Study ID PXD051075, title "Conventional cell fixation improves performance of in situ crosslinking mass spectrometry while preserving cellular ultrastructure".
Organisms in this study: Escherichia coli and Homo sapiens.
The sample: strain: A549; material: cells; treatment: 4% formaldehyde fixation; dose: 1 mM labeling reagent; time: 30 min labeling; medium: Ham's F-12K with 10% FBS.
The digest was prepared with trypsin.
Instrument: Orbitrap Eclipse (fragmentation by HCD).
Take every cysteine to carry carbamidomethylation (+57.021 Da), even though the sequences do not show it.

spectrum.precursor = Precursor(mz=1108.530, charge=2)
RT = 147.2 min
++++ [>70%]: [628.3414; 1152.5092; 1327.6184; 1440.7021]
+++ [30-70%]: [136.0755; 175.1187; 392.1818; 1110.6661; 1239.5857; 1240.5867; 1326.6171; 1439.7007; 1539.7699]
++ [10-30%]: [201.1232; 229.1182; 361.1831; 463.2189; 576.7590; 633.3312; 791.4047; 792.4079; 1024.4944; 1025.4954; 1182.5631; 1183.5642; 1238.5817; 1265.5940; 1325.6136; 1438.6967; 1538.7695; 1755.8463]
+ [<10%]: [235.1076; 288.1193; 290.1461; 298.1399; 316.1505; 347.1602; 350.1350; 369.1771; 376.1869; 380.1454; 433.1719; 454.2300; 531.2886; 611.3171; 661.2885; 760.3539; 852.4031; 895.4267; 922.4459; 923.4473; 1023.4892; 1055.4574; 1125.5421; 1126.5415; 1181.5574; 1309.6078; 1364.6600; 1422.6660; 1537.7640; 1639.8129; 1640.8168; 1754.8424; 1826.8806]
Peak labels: -
Candidates, best first: no confident match